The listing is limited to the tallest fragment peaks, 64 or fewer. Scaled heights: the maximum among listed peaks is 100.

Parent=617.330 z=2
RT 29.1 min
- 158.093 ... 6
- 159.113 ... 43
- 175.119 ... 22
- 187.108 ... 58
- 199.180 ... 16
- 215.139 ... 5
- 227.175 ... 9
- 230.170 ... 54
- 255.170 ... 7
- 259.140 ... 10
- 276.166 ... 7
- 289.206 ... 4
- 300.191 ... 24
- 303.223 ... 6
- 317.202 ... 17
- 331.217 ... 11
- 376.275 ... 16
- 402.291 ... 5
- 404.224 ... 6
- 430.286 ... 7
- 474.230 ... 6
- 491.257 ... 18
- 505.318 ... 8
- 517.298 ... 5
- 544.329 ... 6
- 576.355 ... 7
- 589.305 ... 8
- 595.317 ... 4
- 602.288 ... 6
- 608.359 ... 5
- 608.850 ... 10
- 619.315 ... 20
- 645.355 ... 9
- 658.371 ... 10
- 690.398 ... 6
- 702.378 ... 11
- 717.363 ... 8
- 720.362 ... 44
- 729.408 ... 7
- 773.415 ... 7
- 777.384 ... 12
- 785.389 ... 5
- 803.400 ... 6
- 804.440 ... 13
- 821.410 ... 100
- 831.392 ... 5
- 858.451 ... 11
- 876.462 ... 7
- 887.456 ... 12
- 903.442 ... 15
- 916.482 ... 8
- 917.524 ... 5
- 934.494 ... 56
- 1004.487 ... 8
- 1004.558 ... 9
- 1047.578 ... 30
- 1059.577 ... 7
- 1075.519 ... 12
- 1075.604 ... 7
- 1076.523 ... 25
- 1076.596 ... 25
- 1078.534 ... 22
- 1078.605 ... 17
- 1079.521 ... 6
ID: [TMT6plex]-TWQGANATR
Confidence: highly likely, 90%
Mods: a TMT 6/10/11-plex tag on the N-terminus | Formula: C50[13C]4H85N16[15N]O16 | Monoisotopic mass: 1232.6465 Da | Cleavages seen: 8 of 8 | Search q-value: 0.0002 | Protein's organism: Mus musculus | Cleavage: one end was not made by the enzyme | Order not fixed by the main ion series: none
Labelled peaks: 158.093 y1-NH3 | 175.119 y1 | 230.170 cleaved tag | 259.140 y2-NH3 | 276.166 y2 | 303.223 a1 | 331.217 b1 | 517.298 b2 | 589.305 y6 | 645.355 b3 | 702.378 b4 | 717.363 y7 | 773.415 b5 | 887.456 b6 | 903.442 y8

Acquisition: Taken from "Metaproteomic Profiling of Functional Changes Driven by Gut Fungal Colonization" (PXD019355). Source organism: Mus musculus. Sample details: material: jejunal tissue. The protease here was trypsin. Acquisition details: instrument Orbitrap Fusion Lumos, fragmentation HCD.